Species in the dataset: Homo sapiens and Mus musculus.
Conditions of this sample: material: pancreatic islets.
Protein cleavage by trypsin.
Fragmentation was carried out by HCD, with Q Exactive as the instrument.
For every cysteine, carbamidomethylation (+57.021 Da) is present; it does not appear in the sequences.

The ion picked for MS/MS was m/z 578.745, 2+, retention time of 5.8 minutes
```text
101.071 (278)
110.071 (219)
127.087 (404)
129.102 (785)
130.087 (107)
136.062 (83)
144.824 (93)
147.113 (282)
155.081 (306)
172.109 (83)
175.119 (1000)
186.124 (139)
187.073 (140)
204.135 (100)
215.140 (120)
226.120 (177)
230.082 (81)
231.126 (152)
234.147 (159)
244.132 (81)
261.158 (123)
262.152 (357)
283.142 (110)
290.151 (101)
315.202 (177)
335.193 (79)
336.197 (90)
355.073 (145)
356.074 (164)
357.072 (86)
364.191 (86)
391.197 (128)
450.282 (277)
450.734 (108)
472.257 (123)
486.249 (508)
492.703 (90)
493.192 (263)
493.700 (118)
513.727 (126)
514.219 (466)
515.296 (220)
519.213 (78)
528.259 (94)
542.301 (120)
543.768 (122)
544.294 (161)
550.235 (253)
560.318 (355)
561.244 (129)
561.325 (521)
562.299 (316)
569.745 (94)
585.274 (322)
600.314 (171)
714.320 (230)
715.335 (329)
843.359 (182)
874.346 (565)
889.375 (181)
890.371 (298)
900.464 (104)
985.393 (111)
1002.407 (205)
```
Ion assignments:
imm. Q	101.07
imm. H	110.07
a2	127.09
b2	155.08
y1	175.12
y2	262.15
b3	283.14
y3	391.20
y8-H2O++	492.70
y8-NH3++	493.19
y4	528.26
y9++	550.24
prec-H2O++	569.75
y5	585.27
y6	714.32
y7	874.35
y8-NH3	985.39
y8	1002.41
Peptide call: GPQCEGHESR, almost certain
Modifications: only the fixed ones; Formula: C44H69N17O18S; Share of listed intensity explained: 37%; Cleavages seen: 9 of 9; Species: Homo sapiens; Precursor neutral mass: 1155.475 Da; Order not shown by the fragments: none
Probably mixed in: ADAGKDGNNPAK [z=2] - y1 147.11, b2 187.07, y3 315.20, y6 600.31, y7 715.34, b9 843.36